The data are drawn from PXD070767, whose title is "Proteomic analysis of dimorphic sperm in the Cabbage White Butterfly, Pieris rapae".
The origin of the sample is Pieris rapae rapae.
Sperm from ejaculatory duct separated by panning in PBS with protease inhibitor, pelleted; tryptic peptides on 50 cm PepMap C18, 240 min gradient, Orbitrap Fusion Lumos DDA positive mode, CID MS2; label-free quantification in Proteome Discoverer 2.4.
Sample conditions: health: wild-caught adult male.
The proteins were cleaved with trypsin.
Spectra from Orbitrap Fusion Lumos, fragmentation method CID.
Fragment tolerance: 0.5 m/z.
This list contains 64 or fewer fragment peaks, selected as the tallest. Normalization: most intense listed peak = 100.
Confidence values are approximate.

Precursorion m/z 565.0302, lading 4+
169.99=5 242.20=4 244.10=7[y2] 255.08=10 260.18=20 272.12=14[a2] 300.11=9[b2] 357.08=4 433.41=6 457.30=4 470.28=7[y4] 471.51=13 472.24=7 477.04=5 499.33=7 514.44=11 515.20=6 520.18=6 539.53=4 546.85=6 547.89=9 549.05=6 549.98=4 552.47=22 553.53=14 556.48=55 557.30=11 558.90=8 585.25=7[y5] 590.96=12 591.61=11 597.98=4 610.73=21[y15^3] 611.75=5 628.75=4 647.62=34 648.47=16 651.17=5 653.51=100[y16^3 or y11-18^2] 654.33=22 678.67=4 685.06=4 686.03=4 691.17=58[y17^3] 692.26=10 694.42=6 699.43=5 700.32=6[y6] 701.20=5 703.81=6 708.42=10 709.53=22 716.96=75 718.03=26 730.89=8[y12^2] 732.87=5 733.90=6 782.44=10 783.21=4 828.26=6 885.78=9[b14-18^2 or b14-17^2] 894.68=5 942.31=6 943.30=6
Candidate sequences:
* WLQIQQHQHDDQDDILPK - 0.99
Mods: none; Chemical formula: C99H149N29O32; Calculated mass: 2256.0923 Da; Precursor error: -0.3 ppm; Matched intensity: 29%; Bond coverage: 8 of 17; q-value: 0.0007; Protein: Uncharacterized protein (A0A220K8L1); Protein positions: 64-81; Measured neutral mass: 2256.092 Da; Order not fixed by the main ion series: I4-Q6, H7-Q12, P17-K18